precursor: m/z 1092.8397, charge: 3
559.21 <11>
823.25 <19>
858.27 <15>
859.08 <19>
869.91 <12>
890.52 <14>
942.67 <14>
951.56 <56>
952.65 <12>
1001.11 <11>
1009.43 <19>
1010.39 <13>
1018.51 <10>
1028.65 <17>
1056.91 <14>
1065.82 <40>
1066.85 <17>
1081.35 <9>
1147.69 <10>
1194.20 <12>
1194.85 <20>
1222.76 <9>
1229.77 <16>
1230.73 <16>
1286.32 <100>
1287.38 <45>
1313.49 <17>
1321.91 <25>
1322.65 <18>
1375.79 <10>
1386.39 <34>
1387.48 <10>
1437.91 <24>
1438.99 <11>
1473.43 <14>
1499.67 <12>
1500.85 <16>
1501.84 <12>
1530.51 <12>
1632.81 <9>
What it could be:
* AM[+15.9949]LAPEKKEDDGEDVASVDIEQAIAEQTEE (confidence 0.90)
Modifications: oxidation on M2
Chemical formula: C135H218N34O58S
Theoretical neutral mass: 3275.4875 Da
Error: +3.0 ppm
Bonds covered: 13 of 29
Protein match: Small subunit ribosomal protein S1 (SAMN02745229_03722, A0A1M6EGE7)
Taxon: Butyrivibrio fibrisolvens
Measured neutral mass: 3275.497 Da
Stretches of unproven order: A1-L3, P5-V15, A16-V18, Q27-T28
Peaks accounted for:
890.52 y(8)
1018.51 y(9) +Q
1147.69 y(10) +E
1375.79 y(12) +DI
1632.81 y(15) +ASV
1437.91 y(26)^2
1473.43 y(27)^2 +A
823.25 b(15)^2
951.56 b(18)^2 +ASV
1009.43 b(19)^2 +D
1065.82 b(20)^2 +I
1194.20 b(22)^2 +EQ
1229.77 b(23)^2 +A
1286.32 b(24)^2 +I
1321.91 b(25)^2 +A
1386.39 b(26)^2 +E
1500.85 b(28)^2 +QT
942.67 b(18)-H2O^2

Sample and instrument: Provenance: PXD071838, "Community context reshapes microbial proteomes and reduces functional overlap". The peptides come from proteins digested with trypsin. Peptide fragmentation: CID. Low-resolution MS/MS; allow 0.5 m/z on fragment masses.